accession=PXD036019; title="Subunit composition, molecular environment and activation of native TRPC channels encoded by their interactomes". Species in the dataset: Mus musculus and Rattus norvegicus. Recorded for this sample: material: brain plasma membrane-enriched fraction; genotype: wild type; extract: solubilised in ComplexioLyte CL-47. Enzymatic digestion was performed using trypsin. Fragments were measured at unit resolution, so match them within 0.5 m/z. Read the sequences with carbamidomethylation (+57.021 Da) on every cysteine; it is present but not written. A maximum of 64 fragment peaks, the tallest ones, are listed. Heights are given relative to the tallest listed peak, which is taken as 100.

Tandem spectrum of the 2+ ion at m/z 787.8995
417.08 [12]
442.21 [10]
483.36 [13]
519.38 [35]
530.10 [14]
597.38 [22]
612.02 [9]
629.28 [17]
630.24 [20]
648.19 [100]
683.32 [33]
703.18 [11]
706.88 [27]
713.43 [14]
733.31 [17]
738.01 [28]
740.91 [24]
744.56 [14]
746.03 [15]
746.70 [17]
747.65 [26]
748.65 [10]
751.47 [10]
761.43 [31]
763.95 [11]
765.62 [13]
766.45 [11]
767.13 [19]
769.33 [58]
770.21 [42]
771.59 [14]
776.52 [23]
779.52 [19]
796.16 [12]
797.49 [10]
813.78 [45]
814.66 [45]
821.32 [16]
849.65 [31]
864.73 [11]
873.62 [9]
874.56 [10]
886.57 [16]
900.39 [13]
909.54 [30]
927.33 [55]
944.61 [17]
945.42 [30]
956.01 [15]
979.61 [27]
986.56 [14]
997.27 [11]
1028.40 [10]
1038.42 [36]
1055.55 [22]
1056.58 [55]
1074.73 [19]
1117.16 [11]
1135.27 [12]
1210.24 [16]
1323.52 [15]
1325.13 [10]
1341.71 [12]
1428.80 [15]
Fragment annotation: b6-H2O+ 483.36 | y5+ 519.38 | b7+ 630.24 | y6+ 648.19 | b8-H2O+ 683.32 | y7+ 761.43 | y8+ 874.56 | b10-H2O+ 909.54 | b10+ 927.33 | y9+ 945.42 | b11+ 1056.58 | y10+ 1074.73 | b14-H2O+ 1323.52 | b14+ 1341.71 | b15+ 1428.80
Ranking: {"SAAAEAEAILQ[Deamidated]DAVSK": "high"}
Chemical formula: C66H111N17O27
Error: +0.6 ppm
Cleavages seen: 8 of 15
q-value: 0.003
Source protein: Huntingtin-interacting protein 1-related protein (Hip1r, Q9JKY5)
Species: Mus musculus
Neutral mass: 1573.784 Da
Residues the ladder does not order: S1-A6, D12-V14